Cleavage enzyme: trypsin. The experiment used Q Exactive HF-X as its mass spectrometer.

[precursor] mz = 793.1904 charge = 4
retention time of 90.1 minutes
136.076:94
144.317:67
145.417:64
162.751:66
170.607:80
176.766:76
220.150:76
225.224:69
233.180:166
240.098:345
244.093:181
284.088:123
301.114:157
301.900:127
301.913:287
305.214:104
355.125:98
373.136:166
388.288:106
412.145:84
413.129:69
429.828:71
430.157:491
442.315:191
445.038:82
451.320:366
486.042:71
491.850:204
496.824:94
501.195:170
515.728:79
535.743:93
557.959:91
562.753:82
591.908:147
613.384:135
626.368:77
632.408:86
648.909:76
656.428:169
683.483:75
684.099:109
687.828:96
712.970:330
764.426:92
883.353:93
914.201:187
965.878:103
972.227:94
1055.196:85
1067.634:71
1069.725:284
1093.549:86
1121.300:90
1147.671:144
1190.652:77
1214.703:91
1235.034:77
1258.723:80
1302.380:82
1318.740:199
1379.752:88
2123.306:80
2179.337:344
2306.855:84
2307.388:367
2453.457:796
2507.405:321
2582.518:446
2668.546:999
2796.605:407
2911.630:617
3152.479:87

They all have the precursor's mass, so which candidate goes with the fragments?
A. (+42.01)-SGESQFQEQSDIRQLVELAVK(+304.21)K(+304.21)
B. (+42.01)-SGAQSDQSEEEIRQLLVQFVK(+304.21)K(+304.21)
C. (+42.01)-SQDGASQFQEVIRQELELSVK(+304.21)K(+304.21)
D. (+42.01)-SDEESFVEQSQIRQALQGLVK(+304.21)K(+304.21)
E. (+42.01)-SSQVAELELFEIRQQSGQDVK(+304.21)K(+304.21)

Choose C, (+42.01)-SQDGASQFQEVIRQELELSVK(+304.21)K(+304.21). Matched ions (b and y): 3 for A, 4 for B, 16 for C, 4 for D and 4 for E.

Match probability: 0.99
Fragment ions:
mz,ion
451.320,y1
442.315,y2++
491.850,y3++
1069.725,y4
591.908,y5++
656.428,y6++
712.970,y7++
613.384,y10+++
684.099,y12+++
2179.337,y13
2307.388,y14
2582.518,y16
914.201,y18+++
373.136,b3
430.157,b4
501.195,b5
240.098,b2-H2O
355.125,b3-H2O
412.145,b4-H2O
413.129,b4-NH3
244.093,internal DGA
301.114,internal QDG
305.214,cleaved tag